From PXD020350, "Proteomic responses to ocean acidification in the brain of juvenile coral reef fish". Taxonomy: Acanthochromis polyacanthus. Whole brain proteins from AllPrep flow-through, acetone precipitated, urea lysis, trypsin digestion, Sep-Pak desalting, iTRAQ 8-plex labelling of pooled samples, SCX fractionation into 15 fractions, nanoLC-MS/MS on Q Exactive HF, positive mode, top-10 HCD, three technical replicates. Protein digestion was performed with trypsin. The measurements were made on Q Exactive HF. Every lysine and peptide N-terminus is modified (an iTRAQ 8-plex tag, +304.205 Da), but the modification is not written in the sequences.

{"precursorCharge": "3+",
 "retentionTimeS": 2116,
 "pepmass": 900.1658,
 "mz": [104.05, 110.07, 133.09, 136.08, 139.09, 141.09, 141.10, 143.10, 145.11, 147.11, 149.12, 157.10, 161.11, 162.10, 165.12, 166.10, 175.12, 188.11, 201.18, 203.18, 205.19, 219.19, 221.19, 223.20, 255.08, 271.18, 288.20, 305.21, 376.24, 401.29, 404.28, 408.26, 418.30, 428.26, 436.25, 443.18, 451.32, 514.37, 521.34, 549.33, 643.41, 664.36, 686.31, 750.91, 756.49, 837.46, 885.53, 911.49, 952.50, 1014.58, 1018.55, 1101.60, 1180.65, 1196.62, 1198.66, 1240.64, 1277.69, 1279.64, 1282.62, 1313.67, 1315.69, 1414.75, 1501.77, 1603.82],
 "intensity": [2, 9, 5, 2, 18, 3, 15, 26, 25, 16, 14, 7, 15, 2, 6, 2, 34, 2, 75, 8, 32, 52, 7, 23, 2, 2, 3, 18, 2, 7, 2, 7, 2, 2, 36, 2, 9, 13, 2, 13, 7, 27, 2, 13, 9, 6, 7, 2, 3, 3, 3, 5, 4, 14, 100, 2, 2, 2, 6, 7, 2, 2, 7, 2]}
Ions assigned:
175.12: y1 +R
288.20: y2 +L
401.29: y3 +L
514.37: y4 +I
643.41: y5 +E
756.49: y6 +I
885.53: y7 +E
1014.58: y8 +E
1101.60: y9 +S
1198.66: y10 +P
1414.75: y12 +TD
1501.77: y13 +S
436.25: b1 +M
549.33: b2 +I
664.36: b3 +D
750.91: b8^2+
271.18: y2-17
1180.65: y10-18
408.26: a1
521.34: a2
443.18: internal PSEE
104.05: immonium M
305.21: cleaved tag
Peptide: MIDKTSTDPSEEIEILLR
Certainty: confident
Calculated monoisotopic mass: 2697.4720 Da; Precursor error: +1.3 ppm; Bonds covered: 15 of 17; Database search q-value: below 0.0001; Species: Acanthochromis polyacanthus